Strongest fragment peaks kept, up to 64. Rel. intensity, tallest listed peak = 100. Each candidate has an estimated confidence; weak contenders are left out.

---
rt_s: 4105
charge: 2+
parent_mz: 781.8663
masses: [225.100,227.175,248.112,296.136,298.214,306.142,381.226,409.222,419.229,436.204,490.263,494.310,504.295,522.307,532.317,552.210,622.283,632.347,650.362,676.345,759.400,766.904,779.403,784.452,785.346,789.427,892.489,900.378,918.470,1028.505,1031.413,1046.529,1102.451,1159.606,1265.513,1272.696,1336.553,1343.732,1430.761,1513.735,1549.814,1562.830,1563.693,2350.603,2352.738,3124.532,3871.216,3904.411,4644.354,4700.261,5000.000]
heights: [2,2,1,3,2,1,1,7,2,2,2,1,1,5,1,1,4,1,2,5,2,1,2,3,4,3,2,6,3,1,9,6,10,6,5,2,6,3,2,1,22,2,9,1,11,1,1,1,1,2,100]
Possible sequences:
- ILAYAMDYW(+15.99)SEGK (prob. 0.99)
Mods: oxidation on W9
Chemical formula: C72H103N15O22S
Monoisotopic mass: 1561.7123 Da
Mass error: +3.7 ppm
Bond coverage: 7 of 12
Residues the ladder does not order: W9-K13
Explained peaks:
227.175 b2
298.214 b3
532.317 b5
622.283 y5
785.346 y6
900.378 y7
1031.413 y8
1102.451 y9
1265.513 y10
1336.553 y11

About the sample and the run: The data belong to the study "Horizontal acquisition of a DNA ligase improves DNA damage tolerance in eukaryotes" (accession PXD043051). The material is from Adineta vaga. Experimental condition: material: whole animal soluble protein extract. The proteins underwent trypsin digestion. What were the spectra measured on? timsTOF Pro.